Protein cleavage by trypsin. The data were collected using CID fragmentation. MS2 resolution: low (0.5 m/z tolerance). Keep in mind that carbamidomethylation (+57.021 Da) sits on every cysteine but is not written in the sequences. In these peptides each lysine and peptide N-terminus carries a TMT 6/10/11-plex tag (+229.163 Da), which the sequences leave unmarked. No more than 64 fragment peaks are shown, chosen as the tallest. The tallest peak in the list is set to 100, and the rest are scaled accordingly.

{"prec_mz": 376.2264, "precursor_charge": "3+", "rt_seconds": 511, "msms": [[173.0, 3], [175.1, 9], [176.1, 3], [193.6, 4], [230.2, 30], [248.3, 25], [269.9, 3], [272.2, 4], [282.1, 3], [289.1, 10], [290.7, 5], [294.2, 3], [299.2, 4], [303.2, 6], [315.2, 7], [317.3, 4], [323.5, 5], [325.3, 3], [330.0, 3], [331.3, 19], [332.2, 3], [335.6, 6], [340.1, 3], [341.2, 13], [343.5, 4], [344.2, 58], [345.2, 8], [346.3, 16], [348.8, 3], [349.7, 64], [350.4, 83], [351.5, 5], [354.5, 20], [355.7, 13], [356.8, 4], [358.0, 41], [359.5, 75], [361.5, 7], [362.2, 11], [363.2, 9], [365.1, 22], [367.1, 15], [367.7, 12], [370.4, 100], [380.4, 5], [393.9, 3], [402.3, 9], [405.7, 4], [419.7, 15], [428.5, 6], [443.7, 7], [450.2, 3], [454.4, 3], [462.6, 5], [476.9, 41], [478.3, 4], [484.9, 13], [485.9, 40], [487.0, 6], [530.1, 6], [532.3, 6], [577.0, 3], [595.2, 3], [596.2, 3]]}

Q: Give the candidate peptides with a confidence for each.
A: RPNQLNR (0.95)

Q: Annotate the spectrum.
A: y1 = 175.1; y2 = 289.1; y3 = 402.3; b5++ = 419.7; b6++ = 476.9; prec-H2O+++ = 370.4

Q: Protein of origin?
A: UAP56-interacting factor (Fyttd1, Q91Z49), residues 158 to 164.